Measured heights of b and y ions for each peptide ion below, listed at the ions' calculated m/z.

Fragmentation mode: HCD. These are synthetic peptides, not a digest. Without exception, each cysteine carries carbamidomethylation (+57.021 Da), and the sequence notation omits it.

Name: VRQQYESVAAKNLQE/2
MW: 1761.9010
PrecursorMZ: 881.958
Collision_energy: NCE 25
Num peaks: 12
276.119 200 y2
631.341 400 y5
687.860 799 b12^2+
702.378 200 y6
744.402 999 b13^2+
773.415 200 y7
804.400 400 b6
808.431 999 b14^2+
990.500 599 b8
1061.537 599 b9
1132.575 799 b10
1260.670 400 b11

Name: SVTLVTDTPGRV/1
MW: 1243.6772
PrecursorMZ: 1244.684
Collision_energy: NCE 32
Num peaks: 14
187.108 20 b2
274.187 20 y2
288.155 110 b3
401.239 120 b4
428.262 210 y4
500.308 70 b5
529.309 999 y5
601.356 20 b6
644.336 50 y6
745.384 30 y7
817.430 30 b8
844.452 20 y8
957.536 30 y9
1127.605 100 b11

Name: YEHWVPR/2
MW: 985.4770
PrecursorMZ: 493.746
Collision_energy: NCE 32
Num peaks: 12
175.119 140 y1
272.172 270 y2
293.113 30 b2
347.693 809 y5^2+
371.240 330 y3
412.214 50 y6^2+
430.172 230 b3
557.319 999 y4
616.251 30 b4
694.378 370 y5
715.320 30 b5
823.421 70 y6

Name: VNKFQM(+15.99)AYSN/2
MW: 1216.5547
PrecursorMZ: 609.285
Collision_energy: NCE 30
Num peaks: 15
133.061 709 y1
214.119 170 b2
220.093 999 y2
342.214 80 b3
382.692 80 b6^2+
383.156 180 y3
418.210 90 b7^2+
489.282 130 b4
601.229 80 y5
617.341 170 b5
764.376 110 b6
835.413 310 b7
998.476 240 b8
1004.451 80 y8
1118.494 90 y9

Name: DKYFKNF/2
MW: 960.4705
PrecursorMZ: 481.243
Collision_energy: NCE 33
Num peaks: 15
166.086 699 y1
244.129 899 b2
280.129 516 y2
341.682 100 b5^2+
359.682 17 y5^2+
398.703 233 b6^2+
407.193 583 b3
408.224 999 y3
423.729 383 y6^2+
554.261 433 b4
555.293 549 y4
682.356 216 b5
718.356 566 y5
796.399 50 b6
846.451 17 y6

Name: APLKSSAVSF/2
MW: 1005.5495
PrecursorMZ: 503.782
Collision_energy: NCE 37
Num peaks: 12
166.086 999 y1
169.097 140 b2
253.118 669 y2
282.181 60 b3
410.276 60 b4
497.308 50 b5
584.340 90 b6
655.377 240 b7
725.383 20 y7
754.446 120 b8
838.467 10 y8
841.478 20 b9

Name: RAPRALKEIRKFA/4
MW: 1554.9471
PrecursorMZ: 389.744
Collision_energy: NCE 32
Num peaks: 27
228.146 120 b2
237.123 70 y2
241.153 160 b4^2+
265.177 20 b7^3+
276.672 70 b5^2+
308.191 90 b8^3+
317.705 500 y5^2+
333.214 170 b6^2+
359.226 30 y9^3+
365.218 30 y3
382.227 20 y6^2+
397.261 410 b7^2+
397.919 270 b10^3+
440.618 999 b11^3+
446.274 30 y7^2+
461.783 490 b8^2+
489.640 120 b12^3+
502.816 40 y8^2+
518.325 40 b9^2+
521.319 100 y4
538.335 30 y9^2+
596.375 30 b10^2+
634.404 90 y5
664.912 90 y11^2+
665.421 50 b6
700.430 50 y12^2+
763.446 80 y6